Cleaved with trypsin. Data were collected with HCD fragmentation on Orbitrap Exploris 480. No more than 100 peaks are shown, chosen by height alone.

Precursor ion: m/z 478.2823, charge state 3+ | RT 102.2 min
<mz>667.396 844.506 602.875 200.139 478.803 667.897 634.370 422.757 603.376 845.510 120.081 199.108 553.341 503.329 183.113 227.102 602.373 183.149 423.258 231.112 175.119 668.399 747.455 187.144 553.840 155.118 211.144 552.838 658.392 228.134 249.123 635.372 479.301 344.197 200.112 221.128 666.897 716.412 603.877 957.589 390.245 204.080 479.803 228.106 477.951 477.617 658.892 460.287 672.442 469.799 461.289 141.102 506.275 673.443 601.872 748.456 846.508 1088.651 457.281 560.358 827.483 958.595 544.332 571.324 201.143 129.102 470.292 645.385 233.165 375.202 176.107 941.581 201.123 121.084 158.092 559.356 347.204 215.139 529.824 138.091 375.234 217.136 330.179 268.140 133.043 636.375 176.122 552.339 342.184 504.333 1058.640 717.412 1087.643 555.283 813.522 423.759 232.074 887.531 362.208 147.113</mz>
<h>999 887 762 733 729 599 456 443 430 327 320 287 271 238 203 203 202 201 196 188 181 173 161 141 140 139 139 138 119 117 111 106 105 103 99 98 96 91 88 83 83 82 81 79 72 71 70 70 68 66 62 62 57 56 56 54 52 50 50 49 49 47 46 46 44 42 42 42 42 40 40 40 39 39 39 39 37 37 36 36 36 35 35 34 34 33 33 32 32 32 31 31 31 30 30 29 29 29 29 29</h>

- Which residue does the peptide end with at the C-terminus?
  Lysine [K].

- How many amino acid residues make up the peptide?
  It has 12 residues.

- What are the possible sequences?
  NLFTLPIMLSRK (99%)

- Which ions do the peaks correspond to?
    120.08 imm. F
  121.08 imm. F+i
  129.10 y1-H2O
  147.11 y1
  200.14 a2
  201.14 a2+i
  228.13 b2
  342.18 PIM internal
  344.20 LFT-H2O internal
  347.20 a3
  362.21 LFT internal
  375.20 b3
  390.25 y3
  422.76 y7^2
  423.26 y7^2+i
  423.76 y7^2+2i
  470.29 y8-H2O^2
  503.33 y4
  504.33 y4+i
  529.82 y9^2
  571.32 b5-H2O
  634.37 y5
  635.37 y5+i
  636.38 y5+2i
  747.46 y6
  748.46 y6+i
  827.48 y7-NH3
  844.51 y7
  845.51 y7+i
  846.51 y7+2i
  957.59 y8
  958.60 y8+i
  1058.64 y9

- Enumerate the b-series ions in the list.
  b2 and b3.

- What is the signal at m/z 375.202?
  That peak, m/z 375.202, is b3: the first 3 residues (NLF), charge 1+.

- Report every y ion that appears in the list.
  y1, y3, y4, y5, y6, y7, y8 and y9.

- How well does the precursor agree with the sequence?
  The theoretical value, m/z 478.2830, yields a relative error of -1.5 ppm.